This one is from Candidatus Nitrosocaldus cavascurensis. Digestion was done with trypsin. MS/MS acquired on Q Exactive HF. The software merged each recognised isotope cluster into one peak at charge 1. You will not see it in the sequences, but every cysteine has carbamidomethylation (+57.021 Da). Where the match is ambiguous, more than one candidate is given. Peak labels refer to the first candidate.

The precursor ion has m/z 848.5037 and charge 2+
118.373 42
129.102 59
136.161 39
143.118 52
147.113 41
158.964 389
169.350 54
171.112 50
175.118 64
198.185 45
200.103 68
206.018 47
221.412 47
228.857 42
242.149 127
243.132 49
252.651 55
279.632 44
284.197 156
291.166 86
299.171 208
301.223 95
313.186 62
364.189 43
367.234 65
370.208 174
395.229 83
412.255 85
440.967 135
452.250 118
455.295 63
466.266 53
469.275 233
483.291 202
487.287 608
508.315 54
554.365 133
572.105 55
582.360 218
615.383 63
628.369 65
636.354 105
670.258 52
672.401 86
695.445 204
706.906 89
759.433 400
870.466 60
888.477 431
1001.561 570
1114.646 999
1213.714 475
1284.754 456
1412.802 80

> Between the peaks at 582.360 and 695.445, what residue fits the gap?
The gap is 113.085, which matches leucine or isoleucine (L/I), residue mass 113.084.

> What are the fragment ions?
129.102  y(1)-H2O
143.118  a(2)
147.113  y(1)
171.112  b(2)
200.103  internal-QA
242.149  internal-IQ
243.132  internal-LE
284.197  b(3)
291.166  y(3)
299.171  internal-GIQ
313.186  internal-IQA
370.208  internal-GIQA
395.229  b(4)-NH3
412.255  b(4)
455.295  a(5)
466.266  b(5)-NH3
469.275  y(5)-H2O
483.291  b(5)
487.287  y(5)
554.365  a(6)
582.360  b(6)
615.383  y(6)
672.401  y(7)
695.445  b(7)
706.906  y(14)^2
759.433  y(8)
870.466  y(9)-H2O
888.477  y(9)
1001.561  y(10)
1114.646  y(11)
1213.714  y(12)
1284.754  y(13)
1412.802  y(14)

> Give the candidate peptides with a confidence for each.
LGIQAVLLESGKPVGSK - 0.99

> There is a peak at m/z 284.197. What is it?
Ion: b(3). m/z: 284.197. Corresponds to the first 3 residues (LGI), charge 1+.

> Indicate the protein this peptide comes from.
Putative electron-transfer flavoprotein /FAD-dependent / fixCX-like protein (fixC, A0A2K5AT32), residues 25 to 41.

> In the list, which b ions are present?
b2, b3, b4, b5, b6 and b7.

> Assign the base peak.
The peak at m/z 1114.646 is y(11): the last 11 residues (LLESGKPVGSK), charge 1+.